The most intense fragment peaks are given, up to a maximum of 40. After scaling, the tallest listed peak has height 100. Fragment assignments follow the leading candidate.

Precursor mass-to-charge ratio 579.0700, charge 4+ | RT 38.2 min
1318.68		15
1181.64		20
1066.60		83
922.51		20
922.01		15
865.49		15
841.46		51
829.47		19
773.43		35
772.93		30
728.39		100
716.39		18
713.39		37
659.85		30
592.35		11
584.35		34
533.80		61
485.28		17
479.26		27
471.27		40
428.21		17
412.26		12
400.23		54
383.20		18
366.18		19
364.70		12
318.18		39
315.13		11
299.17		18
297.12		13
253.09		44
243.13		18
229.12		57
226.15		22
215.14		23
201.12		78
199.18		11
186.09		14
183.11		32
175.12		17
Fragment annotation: b13-17(2+) = 728.39 | y9 = 1066.60 | a2 = 201.12 | y9(2+) = 533.80 | b2 = 229.12 | y3 = 400.23 | y7 = 841.46 | internal HD = 253.09 | y4 = 471.27 | y6 = 713.39 | y13(2+) M+1 = 773.43 | y5 = 584.35 | y13(2+) = 772.93 | y11(2+) = 659.85 | internal LIHD = 479.26 | internal LE-28 = 215.14 | internal PK = 226.15 | y10 = 1181.64 | b16(2+) M+1 = 922.51 | y14(2+) = 829.47 | internal IHD = 366.18 | y12(2+) = 716.39 | internal NAI = 299.17 | internal LE = 243.13 | y3-17 = 383.20 | internal LENA = 428.21 | y1 = 175.12 | y8(2+) = 485.28 | b16(2+) = 922.01 | y11 = 1318.68 | internal NA = 186.09 | internal ENA-18 = 297.12 | internal ENA = 315.13
Sequence: LDLENAILIHDPKQELAPQR 0.99
Error: +0.9 ppm; Intensity explained: 89%

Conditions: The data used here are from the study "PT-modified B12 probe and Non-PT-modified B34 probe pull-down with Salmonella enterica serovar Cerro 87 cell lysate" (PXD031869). Sample origin: Salmonella enterica subsp. enterica serovar Cerro. Pull-down of proteins from Salmonella enterica serovar Cerro 87 lysate using biotinylated DNA probes with or without phosphorothioate (PT) modification. The design compares proteins bound to the PT-modified probe (B12) with those bound to the non-PT probe (B34), which has the same sequence. Experimental condition: strain: Cerro 87; material: cell lysate pull-down; medium: LB; treatment: PT-modified DNA probe B12 pull-down. Digest: trypsin. These spectra were measured on Q Exactive.